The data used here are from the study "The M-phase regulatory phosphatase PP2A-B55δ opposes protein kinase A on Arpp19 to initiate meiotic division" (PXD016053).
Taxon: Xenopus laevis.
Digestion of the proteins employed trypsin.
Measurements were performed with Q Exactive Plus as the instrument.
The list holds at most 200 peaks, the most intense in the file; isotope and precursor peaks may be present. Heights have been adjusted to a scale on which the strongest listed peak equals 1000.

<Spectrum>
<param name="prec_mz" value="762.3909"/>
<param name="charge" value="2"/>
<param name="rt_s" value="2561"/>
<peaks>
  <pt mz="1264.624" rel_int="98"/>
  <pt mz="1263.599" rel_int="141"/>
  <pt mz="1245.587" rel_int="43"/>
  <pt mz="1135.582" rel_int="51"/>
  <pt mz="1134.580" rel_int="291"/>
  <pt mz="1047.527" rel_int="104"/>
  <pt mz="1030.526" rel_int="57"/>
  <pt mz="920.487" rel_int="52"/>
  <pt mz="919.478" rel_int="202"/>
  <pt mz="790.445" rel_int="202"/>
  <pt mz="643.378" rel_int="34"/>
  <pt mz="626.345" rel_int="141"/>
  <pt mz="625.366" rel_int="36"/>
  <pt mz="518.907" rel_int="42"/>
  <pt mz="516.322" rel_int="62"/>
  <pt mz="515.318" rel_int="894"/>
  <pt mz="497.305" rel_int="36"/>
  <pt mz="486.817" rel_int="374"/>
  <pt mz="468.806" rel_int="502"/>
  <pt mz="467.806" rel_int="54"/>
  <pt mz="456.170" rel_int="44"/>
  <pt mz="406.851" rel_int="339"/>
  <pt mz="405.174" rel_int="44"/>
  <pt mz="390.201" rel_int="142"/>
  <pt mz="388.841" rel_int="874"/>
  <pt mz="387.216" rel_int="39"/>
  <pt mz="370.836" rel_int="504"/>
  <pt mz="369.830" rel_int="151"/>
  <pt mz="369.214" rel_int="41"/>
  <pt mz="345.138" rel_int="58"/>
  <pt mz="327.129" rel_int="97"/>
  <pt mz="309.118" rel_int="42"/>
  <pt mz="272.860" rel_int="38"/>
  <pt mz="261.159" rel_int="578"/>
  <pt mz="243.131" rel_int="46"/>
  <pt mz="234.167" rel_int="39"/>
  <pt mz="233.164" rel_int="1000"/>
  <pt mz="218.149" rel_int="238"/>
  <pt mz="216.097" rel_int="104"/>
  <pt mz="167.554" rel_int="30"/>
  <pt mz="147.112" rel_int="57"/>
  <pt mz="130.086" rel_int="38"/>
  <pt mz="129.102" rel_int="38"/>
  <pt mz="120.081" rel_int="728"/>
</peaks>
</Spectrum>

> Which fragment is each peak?
mz,ion
147.112,y1 +K
218.149,y2 +A
515.318,y5 +PSI
643.378,y6 +Q
790.445,y7 +F
919.478,y8 +E
1047.527,y9 +Q
1134.580,y10 +S
1263.599,y11 +E
261.159,b2 +FL
390.201,b3 +E
129.102,y1-H2O
130.086,y1-NH3
497.305,y5-H2O
625.366,y6-H2O
626.345,y6-NH3
387.216,y7-NH3^2
1030.526,y9-NH3
1245.587,y11-H2O
233.164,a2
216.097,SQ internal
243.131,LE internal
327.129,ESQ-H2O internal
345.138,ESQ internal
369.214,PSIA internal
405.174,QEF internal
120.081,Imm-F
234.167,a2 13C
516.322,y5 13C
920.487,y8 13C
1135.582,y10 13C

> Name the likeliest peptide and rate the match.
FLESQEFQPSIAK
Chance of being right: 99%
Other possibilities: -

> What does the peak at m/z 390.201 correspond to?
The ion at m/z 390.201 is b3, corresponding to the first 3 residues (FLE), charge 1+.

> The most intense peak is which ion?
For m/z 233.164, the assignment is a2: the first 2 residues (FL), charge 1+, minus CO.